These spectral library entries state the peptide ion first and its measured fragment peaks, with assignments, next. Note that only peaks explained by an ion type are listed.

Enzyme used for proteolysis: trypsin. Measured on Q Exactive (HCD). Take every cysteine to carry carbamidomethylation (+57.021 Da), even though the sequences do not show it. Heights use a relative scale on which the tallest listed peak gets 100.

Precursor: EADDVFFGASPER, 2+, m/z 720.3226
102.0553	43	a1
120.0809	100	Imm-F
173.0915	24	a2
175.1189	78	y1
201.0866	33	b2
413.1318	32	b4-H2O
488.2440	21	y4
616.3050	52	y6
763.3718	58	y7
910.4403	81	y8
Certainty: 99%

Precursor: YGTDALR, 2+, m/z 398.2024
74.0608	5	Imm-T
86.0970	93	Imm-L/I
131.0814	2	internal GT-CO
136.0757	100	Imm-Y
158.0920	2	y1-NH3
159.0762	3	internal GT
175.1187	12	y1
193.0970	6	a2
221.0920	11	b2
271.1762	1	y2-NH3
288.2033	2	y2
307.6655	12	y6-H2O++
359.2397	15	y3
389.1964	4	prec-H2O++
474.2668	10	y4
575.3143	11	y5
614.3245	9	y6-H2O
632.3361	23	y6
Certainty: 99%

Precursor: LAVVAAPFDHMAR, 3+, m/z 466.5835
115.0869	5	internal AA-CO
120.0808	2	Imm-F
141.1019	2	internal AP-CO
143.0815	3	internal AA
143.1178	12	internal AV-CO
157.1334	33	a2
169.0970	3	internal AP
171.1126	23	internal AV
171.1489	26	internal VV-CO
175.1188	4	y1
185.1283	41	b2
199.1438	15	internal VV
217.1336	7	internal PF-CO
242.1495	7	internal VAA
245.1280	2	internal PF
246.1558	2	y2
270.1810	19	internal AVV
284.1965	13	b3
341.2180	4	internal AVVA
360.1554	4	internal PFD
377.1956	4	y3
388.6789	5	y6++
428.2012	3	y7-H2O++
437.2049	100	y7++
472.7229	27	y8++
508.2418	16	y9++
514.2548	18	y4
557.7759	10	y10++
607.3146	2	y11++
629.2793	12	y5
776.3488	11	y6
856.3792	2	y7-NH3
873.4023	50	y7
944.4388	10	y8
1015.4752	16	y9
1114.5370	2	y10
Certainty: 99%

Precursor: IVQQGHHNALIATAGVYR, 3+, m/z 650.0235
136.0757	39	Imm-Y
175.1189	54	y1
185.1647	60	a2
213.1601	30	b2
228.1342	17	internal AGV
299.1720	52	internal NAL
338.1821	22	y2
412.2571	24	internal NALI
457.7322	17	b8++
493.2522	100	b9++
494.2708	34	y4
549.7950	69	b10++
565.3139	33	y5
606.3320	16	b11++
666.3595	61	y6
737.3945	91	y7
850.4794	70	y8
859.9456	45	y16-NH3++
868.4528	17	y16++
963.5526	21	y9
Certainty: 99%

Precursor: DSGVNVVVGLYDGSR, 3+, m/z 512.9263
136.0757	50	Imm-Y
175.0713	19	a2
175.1188	29	y1
203.0665	10	b2
242.0760	9	b3-H2O
313.1865	10	internal VNV
319.1721	62	y3
359.1549	10	b4
370.2094	9	internal GVNV
434.1992	42	y4
473.1980	16	b5
554.2544	11	b6-H2O
555.2442	15	b6-NH3
572.2664	56	b6
597.2617	82	y5
671.3378	20	b7
710.3474	18	y6
767.3683	100	y7
866.4363	72	y8
965.5019	11	y9
Certainty: 99%

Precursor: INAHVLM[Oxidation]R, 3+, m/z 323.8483
72.0815	18	Imm-V
86.0970	100	Imm-L/I
110.0716	29	Imm-H
112.0872	2	Imm-R-NH3
158.0920	6	y1-NH3
175.1188	20	y1
304.1874	9	y5-CH4SO++
336.1864	11	y5++
371.2402	6	y3-CH4SO
371.7065	4	y6++
396.7274	6	y7-CH4SO++
398.2177	2	b7++
420.2132	4	y7-NH3++
428.7252	6	y7++
435.2368	6	y3
470.3070	7	y4-CH4SO
534.3080	7	y4
607.3660	3	y5-CH4SO
Certainty: 98%